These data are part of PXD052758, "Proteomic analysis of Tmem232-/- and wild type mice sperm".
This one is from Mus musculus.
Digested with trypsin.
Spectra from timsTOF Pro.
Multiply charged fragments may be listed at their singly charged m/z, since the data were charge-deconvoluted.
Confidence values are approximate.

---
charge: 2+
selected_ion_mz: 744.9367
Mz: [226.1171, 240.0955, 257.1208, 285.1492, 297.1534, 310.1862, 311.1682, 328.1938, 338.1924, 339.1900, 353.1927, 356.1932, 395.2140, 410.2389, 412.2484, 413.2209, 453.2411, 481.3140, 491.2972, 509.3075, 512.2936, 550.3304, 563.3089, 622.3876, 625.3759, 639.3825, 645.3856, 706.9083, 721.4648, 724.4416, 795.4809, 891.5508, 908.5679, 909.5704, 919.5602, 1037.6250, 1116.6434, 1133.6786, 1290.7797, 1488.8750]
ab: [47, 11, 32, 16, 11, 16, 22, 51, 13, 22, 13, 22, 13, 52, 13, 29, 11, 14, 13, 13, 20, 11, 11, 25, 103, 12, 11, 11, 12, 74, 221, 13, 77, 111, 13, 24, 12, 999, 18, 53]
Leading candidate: AQGVPQIAVLVTHR 0.99
Modified residues: none
Calculated mass: 1487.8572 Da
Mass error: +1.1 ppm
Share of listed intensity explained: 79%
Protein match: Collagen alpha-5(VI) chain (Col6a5, A6H584)
Residues: 367-380
Protein's organism: Mus musculus
Precursor neutral mass: 1487.859 Da
Order not fixed by the main ion series: A1-Q2, T12-R14
Marked peaks:
- internal PQ, 226.12
- b3-17, 240.10
- b3, 257.12
- b4, 356.19
- y3-18, 395.21
- internal PQIA, 410.24
- y3, 413.22
- b5, 453.24
- internal PQIAV, 509.31
- y4, 512.29
- internal PQIAVL, 622.39
- y5, 625.38
- y12^2, 645.39
- y6, 724.44
- y7, 795.48
- y8-17, 891.55
- y8, 908.57
- y10-17, 1116.64
- y10, 1133.68